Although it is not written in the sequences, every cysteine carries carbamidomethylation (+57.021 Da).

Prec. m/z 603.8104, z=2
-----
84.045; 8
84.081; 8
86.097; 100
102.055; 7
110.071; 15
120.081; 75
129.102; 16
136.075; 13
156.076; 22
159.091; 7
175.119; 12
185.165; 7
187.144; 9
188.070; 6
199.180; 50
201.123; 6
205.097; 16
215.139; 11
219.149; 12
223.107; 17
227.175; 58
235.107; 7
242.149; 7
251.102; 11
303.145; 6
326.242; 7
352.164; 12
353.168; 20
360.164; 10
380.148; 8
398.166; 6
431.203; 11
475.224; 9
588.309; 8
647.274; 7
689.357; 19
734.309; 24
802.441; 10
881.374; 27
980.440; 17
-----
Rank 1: LLVFSTDAGFH [almost certain, 99%]
Chemical formula: C57H83N13O16 | Calculated mass: 1205.6081 Da | Matched intensity: 64% | Cleavages seen: 8 of 10 | Source protein: Integrin beta-1 (ITGB1, P05556) | Taxon: Homo sapiens
Ion assignments: 86.097 (L/I immonium), 110.071 (H immonium), 120.081 (F immonium), 156.076 (y1+), 199.180 (a2+), 205.097 (internal GF), 227.175 (b2+), 235.107 (internal FS), 303.145 (y2+), 326.242 (b3+), 360.164 (y3+), 431.203 (y4+), 647.274 (y6+), 734.309 (y7+), 881.374 (y8+), 980.440 (y9+)

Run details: The sample was taken from Homo sapiens. Sample conditions: material: lung tissue; clinical group: adjacent non-malignant lung tissue; method: nanoLC-MS/MS, Q Exactive Plus, data-dependent, label-free. Fragmentation type: HCD.